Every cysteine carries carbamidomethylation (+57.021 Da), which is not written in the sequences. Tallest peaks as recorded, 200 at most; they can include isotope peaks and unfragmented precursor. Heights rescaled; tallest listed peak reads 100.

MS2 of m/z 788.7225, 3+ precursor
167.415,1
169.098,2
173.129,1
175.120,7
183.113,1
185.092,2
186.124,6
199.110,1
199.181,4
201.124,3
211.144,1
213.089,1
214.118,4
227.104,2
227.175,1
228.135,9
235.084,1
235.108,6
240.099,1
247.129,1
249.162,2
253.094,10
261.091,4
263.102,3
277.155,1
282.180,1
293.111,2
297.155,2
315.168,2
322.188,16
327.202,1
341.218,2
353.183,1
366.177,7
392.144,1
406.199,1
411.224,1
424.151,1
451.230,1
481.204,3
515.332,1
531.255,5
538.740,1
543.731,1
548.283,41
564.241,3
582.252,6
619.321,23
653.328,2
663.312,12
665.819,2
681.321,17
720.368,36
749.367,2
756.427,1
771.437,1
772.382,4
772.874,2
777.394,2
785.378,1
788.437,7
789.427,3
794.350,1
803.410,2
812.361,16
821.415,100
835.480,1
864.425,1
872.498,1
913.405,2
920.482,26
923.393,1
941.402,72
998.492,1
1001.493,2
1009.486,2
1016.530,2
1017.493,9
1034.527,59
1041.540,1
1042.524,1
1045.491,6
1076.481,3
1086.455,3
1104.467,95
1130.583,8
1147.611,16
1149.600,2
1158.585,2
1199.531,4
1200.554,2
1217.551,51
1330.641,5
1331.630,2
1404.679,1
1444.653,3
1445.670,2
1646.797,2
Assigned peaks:
- y1 +R, 175.120
- y2 +F, 322.188
- y3 +E, 451.230
- y4 +P, 548.283
- y5 +A, 619.321
- y6 +T, 720.368
- y7 +T, 821.415
- y8 +V, 920.482
- y9 +N, 1034.527
- y10 +I, 1147.611
- b2 +DH, 253.094
- b3 +I, 366.177
- b4 +D, 481.204
- b5 +T, 582.252
- b6 +V, 681.321
- b7 +M, 812.361
- b8 +E, 941.402
- b9 +Y, 1104.467
- b10 +L, 1217.551
- b11 +I, 1330.641
- b11++, 665.819
- b13++ +NV, 772.382
- y4-NH3, 531.255
- y7-H2O, 803.410
- y9-NH3, 1017.493
- y10-NH3, 1130.583
- b2-H2O, 235.084
- b5-H2O, 564.241
- b6-H2O, 663.312
- b7-H2O, 794.350
- b8-H2O, 923.393
- b9-H2O, 1086.455
- b9-H2O++, 543.731
- b10-H2O, 1199.531
- b15-H2O++, 864.425
- a6, 653.328
- a8, 913.405
- AP internal, 169.098
- TV-CO internal, 173.129
- TV-H2O internal, 183.113
- NV-CO internal, 186.124
- PE-CO internal, 199.110
- LI-CO internal, 199.181
- TV internal, 201.124
- NV internal, 214.118
- PE internal, 227.104
- LI internal, 227.175
- IN internal, 228.135
- YL-CO internal, 249.162
- ME internal, 261.091
- YL internal, 277.155
- EY internal, 293.111
- NVT-H2O internal, 297.155
- NVT internal, 315.168
- INV internal, 327.202
- LIN internal, 341.218
- EYL internal, 406.199
- MEY internal, 424.151
Ranked matches: {"DHIDTVMEYLINVTTAPEFR": "99%"}
Formula: C105H162N26O34S; Cleavages seen: 18 of 19; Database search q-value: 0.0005; Taxon: Danio rerio; Neutral mass: 2363.146 Da; Order not fixed by the main ion series: D1-H2

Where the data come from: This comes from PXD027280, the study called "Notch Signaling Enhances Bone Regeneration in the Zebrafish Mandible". Species sampled: Danio rerio. Recorded for this sample: material: regenerating mandible tissue. The digest was prepared with trypsin. The mass spectrometer was Q Exactive HF. These are deconvoluted peaks, so an ion of higher charge, the precursor included, can appear at its 1+ m/z.